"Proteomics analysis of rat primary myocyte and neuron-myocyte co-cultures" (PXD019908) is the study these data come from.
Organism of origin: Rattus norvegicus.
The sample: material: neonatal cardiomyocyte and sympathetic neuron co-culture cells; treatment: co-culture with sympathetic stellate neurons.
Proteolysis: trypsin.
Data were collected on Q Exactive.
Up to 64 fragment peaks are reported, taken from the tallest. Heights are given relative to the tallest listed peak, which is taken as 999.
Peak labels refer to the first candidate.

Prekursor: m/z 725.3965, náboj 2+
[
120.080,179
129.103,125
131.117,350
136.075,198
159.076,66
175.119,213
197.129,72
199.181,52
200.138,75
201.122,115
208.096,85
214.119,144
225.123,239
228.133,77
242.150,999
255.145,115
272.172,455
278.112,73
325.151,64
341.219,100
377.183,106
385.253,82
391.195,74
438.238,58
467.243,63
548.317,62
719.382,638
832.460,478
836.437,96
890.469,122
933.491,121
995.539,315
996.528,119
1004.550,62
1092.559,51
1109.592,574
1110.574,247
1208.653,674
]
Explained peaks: 175.12 -> y1, 272.17 -> y2, 385.25 -> y3, 548.32 -> y4, 719.38 -> y6, 832.46 -> y7, 995.54 -> y8, 1109.59 -> y9, 1208.65 -> y10, 242.15 -> b2, 341.22 -> b3, 255.15 -> y2-NH3, 1092.56 -> y9-NH3, 225.12 -> b2-NH3, 438.24 -> b4-NH3, 200.14 -> int QV-CO, 214.12 -> int VN, 228.13 -> int QV, 278.11 -> int NY, 377.18 -> int VNY, 391.20 -> int NYL, 136.08 -> immonium Y
Sequence: LQVNYLGNYIPR, probability 0.99
PTMs: none | Monoisotopic mass: 1448.7776 Da | Bonds covered: 9 of 11 | Protein: Procollagen-lysine,2-oxoglutarate 5-dioxygenase 1 (Plod1, Q63321) | Residues: 249-260 | Species: Rattus norvegicus | Order not shown by the fragments: L1-Q2, G7-N8